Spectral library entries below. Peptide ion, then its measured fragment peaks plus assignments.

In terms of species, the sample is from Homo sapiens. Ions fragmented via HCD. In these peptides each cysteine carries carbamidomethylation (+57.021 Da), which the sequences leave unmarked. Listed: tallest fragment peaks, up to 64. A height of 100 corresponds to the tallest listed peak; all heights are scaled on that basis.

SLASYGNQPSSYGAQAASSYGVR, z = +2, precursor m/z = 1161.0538
106.76 / 5
137.37 / 5
173.13 / 6 a2+
175.12 / 6 y1+
182.00 / 5
201.12 / 8 b2+
210.99 / 6
236.02 / 5
284.73 / 5
331.21 / 23 y3+
340.98 / 6
391.12 / 6
547.21 / 6
581.30 / 7 y5+
588.77 / 6
668.33 / 24 y6+
734.32 / 7
739.38 / 9 y7+
804.36 / 9 b8-NH3+
810.41 / 31 y8+
821.39 / 13 b8+
938.47 / 21 y9+
1066.54 / 40 y11+
1067.52 / 10
1229.57 / 10 y12+
1230.59 / 7
1500.71 / 100 y15+
1799.82 / 10 y18+
2216.61 / 8
Conf.: high

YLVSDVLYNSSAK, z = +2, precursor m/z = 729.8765
101.07 / 6
110.07 / 25
120.08 / 21
129.10 / 15 y1-H2O+
130.07 / 4
130.09 / 9 y1-NH3+
135.08 / 4
136.08 / 81 immonium Y
147.11 / 16 y1+
159.09 / 2
159.11 / 2 internal VS-CO
165.08 / 5
175.12 / 9
183.15 / 3
185.17 / 5 internal LV-CO
187.11 / 7 internal VS
201.12 / 9 y2-NH3+
213.16 / 3 internal LV
229.12 / 5
231.10 / 3
234.12 / 14
237.13 / 3
244.17 / 5
249.16 / 100 a2+
262.12 / 5
262.14 / 6
277.15 / 85 b2+
299.15 / 3
302.13 / 11 internal VSD
305.18 / 5 y3+
313.19 / 3
345.15 / 2
373.21 / 3
375.06 / 4
376.23 / 8 b3+
392.22 / 10 y4+
415.22 / 5 internal LVSD
467.22 / 3
506.26 / 16 y5+
508.29 / 4
561.25 / 4
578.28 / 7 b5+
642.31 / 3
669.32 / 27 y6+
677.35 / 5 b6+
707.35 / 3
709.33 / 4
718.83 / 3
720.85 / 4
780.28 / 18
782.40 / 27 y7+
797.39 / 4
797.91 / 4
875.45 / 4
881.47 / 15 y8+
882.49 / 5
996.50 / 15 y9+
1065.52 / 4 y10-H2O+
1066.50 / 2 y10-NH3+
1083.53 / 57 y10+
1142.61 / 4
1164.57 / 4
1182.60 / 42 y11+
1457.73 / 5
Conf.: high

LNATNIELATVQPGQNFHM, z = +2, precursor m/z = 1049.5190
155.08 / 7 internal PG
156.08 / 6
159.09 / 6
173.13 / 6 internal TV-CO
175.12 / 6
183.11 / 6 internal TV-H2O
183.15 / 6
185.09 / 7
185.16 / 14
200.14 / 6 a2+
201.12 / 7 internal TV
213.16 / 6
216.10 / 5 internal TN
228.13 / 21 b2+
235.12 / 7
252.11 / 10
254.15 / 6
283.14 / 5 internal QPG
287.12 / 9 y2+
299.17 / 9 b3+
329.18 / 7 internal TNI
382.21 / 6 b4-H2O+
400.22 / 6 b4+
466.23 / 7
479.22 / 8
497.23 / 9 b5-NH3+
498.18 / 6
514.26 / 12 b5+
544.25 / 5 internal PGQNF
548.23 / 7 y4+
582.33 / 7
610.32 / 10 b6-NH3+
611.26 / 6
627.35 / 11 b6+
681.31 / 14 internal PGQNFH
733.31 / 7 y6+
739.36 / 11 b7-NH3+
756.39 / 8 b7+
795.35 / 6
810.40 / 5
813.34 / 9
827.42 / 5
830.36 / 100 y7+
852.45 / 5 b8-NH3+
940.39 / 13
941.39 / 42 y8-NH3+
958.41 / 8
977.57 / 7
1010.50 / 5
1057.49 / 10 y9+
1158.54 / 23 y10+
1211.57 / 5 y11-H2O+
1212.58 / 5 y11-H2O+ iso1
1229.57 / 29 y11+
1284.77 / 19
1342.66 / 17 y12+
1453.68 / 7 y13-H2O+
1454.67 / 8 y13-NH3+
1471.69 / 23 y13+
1486.86 / 6
1501.80 / 5
1502.80 / 5
1584.77 / 6
1585.78 / 7
Conf.: high

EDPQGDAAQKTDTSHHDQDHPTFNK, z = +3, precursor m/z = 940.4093
198.12 / 4 internal PQ-CO
210.02 / 8
226.12 / 26 internal PQ
227.07 / 4 b2-H2O+
245.08 / 6 b2+
261.15 / 8 y2+
341.15 / 4 internal DPQ
398.17 / 16 internal DPQG
408.22 / 7 y3+
509.27 / 5 y4+
606.32 / 30 y5+
619.78 / 8 y10++
633.64 / 10
688.30 / 5 y11++
725.37 / 6 y6-H2O+
743.38 / 21 y6+
765.87 / 6
782.35 / 12 y13++
784.33 / 6
787.35 / 5
787.60 / 5
795.34 / 5
810.35 / 6
821.03 / 5
847.37 / 13
853.05 / 14
853.38 / 27
859.05 / 100 y23+++
860.04 / 6
890.38 / 10 y15++
892.05 / 6
897.39 / 8 y24+++
898.05 / 4
901.42 / 4
908.38 / 5 b17-H2O++
916.89 / 13
928.41 / 7
934.41 / 22 parent-H2O+++
954.43 / 6 y16++
985.42 / 14
986.45 / 10
1009.95 / 8 y17-NH3++
1012.47 / 6
1018.46 / 4 y17++
1028.99 / 19
1038.94 / 5
1045.47 / 5 y18-NH3++
1053.98 / 12 y18++
1084.47 / 5 y9-NH3+
1089.50 / 18 y19++
1098.45 / 4 b20-H2O++
1101.49 / 11 y9+
1107.45 / 4 b20++
1147.01 / 7 y20++
1158.01 / 4
1158.49 / 6
1166.52 / 8 y21-H2O++
1175.53 / 36 y21++
1231.05 / 7 y22-NH3++
1238.55 / 13 y10+
1256.54 / 4 b12+
1288.09 / 8 y23++
1337.59 / 6
1563.67 / 4
Conf.: high